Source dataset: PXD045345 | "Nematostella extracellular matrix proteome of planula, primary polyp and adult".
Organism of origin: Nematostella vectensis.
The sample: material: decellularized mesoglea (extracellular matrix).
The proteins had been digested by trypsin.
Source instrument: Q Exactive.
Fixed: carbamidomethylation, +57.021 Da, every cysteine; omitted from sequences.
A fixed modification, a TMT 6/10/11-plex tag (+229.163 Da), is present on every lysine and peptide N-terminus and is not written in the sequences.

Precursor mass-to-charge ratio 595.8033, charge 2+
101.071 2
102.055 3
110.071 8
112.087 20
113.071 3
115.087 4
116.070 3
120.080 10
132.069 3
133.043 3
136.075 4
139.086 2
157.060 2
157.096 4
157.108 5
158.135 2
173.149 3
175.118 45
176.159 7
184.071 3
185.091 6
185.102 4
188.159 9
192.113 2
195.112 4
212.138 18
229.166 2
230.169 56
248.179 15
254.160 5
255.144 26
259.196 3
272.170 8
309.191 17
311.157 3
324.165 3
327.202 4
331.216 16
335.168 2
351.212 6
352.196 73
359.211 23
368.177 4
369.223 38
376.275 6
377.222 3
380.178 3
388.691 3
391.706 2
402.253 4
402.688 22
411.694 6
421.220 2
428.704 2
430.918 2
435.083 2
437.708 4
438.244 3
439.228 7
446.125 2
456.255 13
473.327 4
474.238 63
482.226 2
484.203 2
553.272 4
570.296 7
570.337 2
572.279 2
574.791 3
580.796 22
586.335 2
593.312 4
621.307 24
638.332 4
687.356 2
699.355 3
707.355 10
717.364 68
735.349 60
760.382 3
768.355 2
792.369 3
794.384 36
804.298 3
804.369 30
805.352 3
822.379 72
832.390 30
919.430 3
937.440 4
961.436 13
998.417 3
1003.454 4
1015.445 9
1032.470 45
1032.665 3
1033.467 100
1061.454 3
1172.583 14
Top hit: EDFNSPPR
Reliability: very high, 99%
Not ruled out: none
Modified residues: only the fixed ones | Theoretical neutral mass: 1189.5930 Da | Precursor error: -0.8 ppm | Share of listed intensity explained: 63% | Bonds covered: 7 of 7 | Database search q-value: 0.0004 | Protein: AAA+ ATPase domain-containing protein (NEMVEDRAFT_v1g159788, A7RKK0) | Position in protein: 4371-4378 | Observed mass: 1189.592 Da
Annotated peaks:
m/z 102.055: Imm-E
m/z 112.087: Imm-R-NH3
m/z 120.080: Imm-F
m/z 157.096: internal-SP-CO
m/z 157.108: y1-H2O
m/z 175.118: y1
m/z 185.091: internal-SP
m/z 195.112: internal-PP
m/z 230.169: cleaved tag
m/z 254.160: y2-H2O
m/z 255.144: y2-NH3
m/z 272.170: y2
m/z 331.216: a1
m/z 351.212: y3-H2O
m/z 352.196: y3-NH3
m/z 359.211: b1
m/z 369.223: y3
m/z 438.244: y4-H2O
m/z 439.228: y4-NH3
m/z 456.255: y4
m/z 474.238: b2
m/z 553.272: y5-NH3
m/z 570.296: y5
m/z 593.312: a3
m/z 621.307: b3
m/z 699.355: y6-H2O
m/z 707.355: a4
m/z 717.364: y6
m/z 735.349: b4
m/z 794.384: a5
m/z 804.369: b5-H2O
m/z 805.352: b5-NH3
m/z 822.379: b5
m/z 832.390: y7
m/z 919.430: b6